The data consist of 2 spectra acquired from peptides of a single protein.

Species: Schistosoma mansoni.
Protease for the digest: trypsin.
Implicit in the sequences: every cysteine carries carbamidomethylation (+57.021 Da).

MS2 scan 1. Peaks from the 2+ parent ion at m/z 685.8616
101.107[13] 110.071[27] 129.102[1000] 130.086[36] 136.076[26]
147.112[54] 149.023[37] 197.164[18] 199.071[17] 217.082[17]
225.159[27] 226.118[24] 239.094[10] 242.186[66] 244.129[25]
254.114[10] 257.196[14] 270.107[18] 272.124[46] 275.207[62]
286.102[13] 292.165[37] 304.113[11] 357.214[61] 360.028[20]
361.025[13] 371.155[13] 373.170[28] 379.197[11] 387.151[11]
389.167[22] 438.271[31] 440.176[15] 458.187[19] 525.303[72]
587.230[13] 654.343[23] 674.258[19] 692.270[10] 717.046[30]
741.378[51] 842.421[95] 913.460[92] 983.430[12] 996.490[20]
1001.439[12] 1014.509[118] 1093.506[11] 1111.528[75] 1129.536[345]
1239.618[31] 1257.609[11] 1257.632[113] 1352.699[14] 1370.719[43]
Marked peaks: [(101.107, "imm(K)"), (129.102, "y1-H2O"), (130.086, "y1-NH3"), (136.076, "imm(Y)"), (147.112, "y1"), (199.071, "int DT-H2O"), (217.082, "int DT"), (225.159, "b2-NH3"), (242.186, "b2"), (244.129, "int KD"), (257.196, "y2-H2O"), (275.207, "y2"), (286.102, "int SES-H2O"), (292.165, "int YK"), (304.113, "int SES"), (357.214, "b3"), (379.197, "int SYK"), (389.167, "int DTAT"), (438.271, "y3"), (525.303, "y4"), (654.343, "y5"), (741.378, "y6"), (842.421, "y7"), (913.460, "y8"), (996.490, "y9-H2O"), (1014.509, "y9"), (1111.528, "y10-H2O"), (1129.536, "y10"), (1239.618, "y11-H2O"), (1257.632, "y11"), (1370.719, "precursor")]
ID: LKDTATSESYKK
Reliability: high

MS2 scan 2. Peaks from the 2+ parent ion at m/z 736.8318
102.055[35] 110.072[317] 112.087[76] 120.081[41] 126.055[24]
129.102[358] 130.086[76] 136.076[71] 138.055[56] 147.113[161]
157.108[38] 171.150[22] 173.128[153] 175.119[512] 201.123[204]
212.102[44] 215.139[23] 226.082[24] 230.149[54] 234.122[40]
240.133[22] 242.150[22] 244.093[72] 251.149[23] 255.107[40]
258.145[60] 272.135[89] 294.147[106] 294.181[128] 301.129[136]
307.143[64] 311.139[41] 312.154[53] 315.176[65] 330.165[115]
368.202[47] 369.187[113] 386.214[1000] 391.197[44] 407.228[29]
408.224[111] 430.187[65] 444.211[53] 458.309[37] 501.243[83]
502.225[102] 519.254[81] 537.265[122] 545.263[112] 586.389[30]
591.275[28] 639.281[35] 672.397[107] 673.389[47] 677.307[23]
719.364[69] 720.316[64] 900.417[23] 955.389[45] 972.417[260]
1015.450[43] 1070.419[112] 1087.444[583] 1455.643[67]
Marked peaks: [(102.055, "imm(E)"), (110.072, "imm(H)"), (112.087, "imm(R-NH3)"), (120.081, "imm(F)"), (157.108, "y1-H2O"), (175.119, "y1"), (212.102, "int PN"), (255.107, "b2-NH3"), (272.135, "b2"), (368.202, "y3-H2O"), (369.187, "y3-NH3"), (386.214, "y3"), (501.243, "y4"), (502.225, "b4"), (639.281, "b5"), (955.389, "b8-NH3"), (972.417, "b8"), (1070.419, "b9-NH3"), (1087.444, "b9")]
ID: RDTEHFADDPNR
Reliability: high

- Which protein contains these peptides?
  Reticulocalbin-3 (A0A3Q0KPD3).

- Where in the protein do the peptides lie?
  RDTEHFADDPNR (31-42), LKDTATSESYKK (141-152).

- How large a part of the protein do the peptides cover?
  7% of the protein: 24 of 322 residues.